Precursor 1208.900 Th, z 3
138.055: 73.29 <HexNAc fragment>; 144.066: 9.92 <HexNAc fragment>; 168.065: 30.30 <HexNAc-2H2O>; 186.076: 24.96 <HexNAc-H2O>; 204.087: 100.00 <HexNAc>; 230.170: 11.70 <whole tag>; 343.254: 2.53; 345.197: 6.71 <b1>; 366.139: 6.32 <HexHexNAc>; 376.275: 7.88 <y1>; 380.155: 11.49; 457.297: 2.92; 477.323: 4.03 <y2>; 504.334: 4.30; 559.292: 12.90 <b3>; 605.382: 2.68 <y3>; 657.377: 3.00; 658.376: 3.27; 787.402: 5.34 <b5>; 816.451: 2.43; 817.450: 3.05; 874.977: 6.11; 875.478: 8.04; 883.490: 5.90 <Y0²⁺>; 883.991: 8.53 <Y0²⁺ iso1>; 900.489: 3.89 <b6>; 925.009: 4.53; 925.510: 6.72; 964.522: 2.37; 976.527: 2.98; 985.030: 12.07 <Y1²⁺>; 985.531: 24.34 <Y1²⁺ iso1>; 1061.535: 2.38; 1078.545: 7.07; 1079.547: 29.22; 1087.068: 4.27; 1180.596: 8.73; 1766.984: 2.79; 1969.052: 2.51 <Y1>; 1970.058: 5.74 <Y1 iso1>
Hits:
  [TMT6plex]-DVDVELFNQTK[TMT6plex] carrying about 1858 Da of N-glycan of unsettled composition, taking the precursor as the M+1 isotope peak, probability 0.90

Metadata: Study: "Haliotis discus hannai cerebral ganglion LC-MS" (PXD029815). The analysed material came from Haliotis discus hannai. Recorded for this sample: run type: fraction series; material: cerebral ganglion; time of day: 00:00 (group D) and 12:00 (group L) mixed in TMT set. Protease used: trypsin. Spectra were recorded on LTQ FT using HCD fragmentation.